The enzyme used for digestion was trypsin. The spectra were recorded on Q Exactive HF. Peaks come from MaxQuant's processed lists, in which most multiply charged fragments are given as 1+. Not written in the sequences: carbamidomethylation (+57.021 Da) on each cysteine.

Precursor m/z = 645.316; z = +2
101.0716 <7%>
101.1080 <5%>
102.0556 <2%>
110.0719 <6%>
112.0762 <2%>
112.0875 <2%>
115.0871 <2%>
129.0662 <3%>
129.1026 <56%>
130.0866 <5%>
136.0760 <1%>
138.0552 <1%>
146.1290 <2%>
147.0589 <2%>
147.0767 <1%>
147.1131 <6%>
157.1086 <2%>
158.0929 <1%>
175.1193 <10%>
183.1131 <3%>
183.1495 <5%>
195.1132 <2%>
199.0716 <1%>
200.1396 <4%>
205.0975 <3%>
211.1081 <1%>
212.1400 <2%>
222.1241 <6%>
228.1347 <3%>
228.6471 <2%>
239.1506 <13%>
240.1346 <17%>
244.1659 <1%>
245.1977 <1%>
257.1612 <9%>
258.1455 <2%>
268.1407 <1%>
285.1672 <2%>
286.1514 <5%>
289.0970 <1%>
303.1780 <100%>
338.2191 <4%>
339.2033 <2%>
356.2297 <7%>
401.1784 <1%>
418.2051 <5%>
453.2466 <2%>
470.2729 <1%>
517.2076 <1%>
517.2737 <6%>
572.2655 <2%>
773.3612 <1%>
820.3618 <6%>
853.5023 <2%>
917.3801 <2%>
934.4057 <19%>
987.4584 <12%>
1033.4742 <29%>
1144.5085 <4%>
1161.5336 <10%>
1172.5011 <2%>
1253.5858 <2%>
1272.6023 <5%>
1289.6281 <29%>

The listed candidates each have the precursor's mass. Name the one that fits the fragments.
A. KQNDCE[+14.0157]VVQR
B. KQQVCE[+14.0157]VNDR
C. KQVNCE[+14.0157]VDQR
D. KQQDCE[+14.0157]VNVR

C, which is KQVNCE[+14.0157]VDQR. Series b and y, matched ions: 6 for A, 4 for B, 13 for C and 4 for D.

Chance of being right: 0.90
Fragment matches:
101.07: imm(Q)
101.11: a1
112.09: imm(R-NH3)
157.11: y1-H2O
158.09: y1-NH3
175.12: y1
200.14: internal QV-CO
228.13: internal QV
239.15: b2-H2O
240.13: b2-NH3
257.16: b2
285.17: y2-H2O
286.15: y2-NH3
303.18: y2
338.22: b3-H2O
339.20: b3-NH3
356.23: b3
401.18: y3-NH3
418.21: y3
453.25: b4-NH3
470.27: b4
517.21: internal VNCE[+14.0157]
517.27: y4
572.27: y9-H2O²⁺
773.36: b6
820.36: y6
917.38: y7-NH3
934.41: y7
987.46: b8
1033.47: y8
1144.51: y9-NH3
1161.53: y9
1289.63: precursor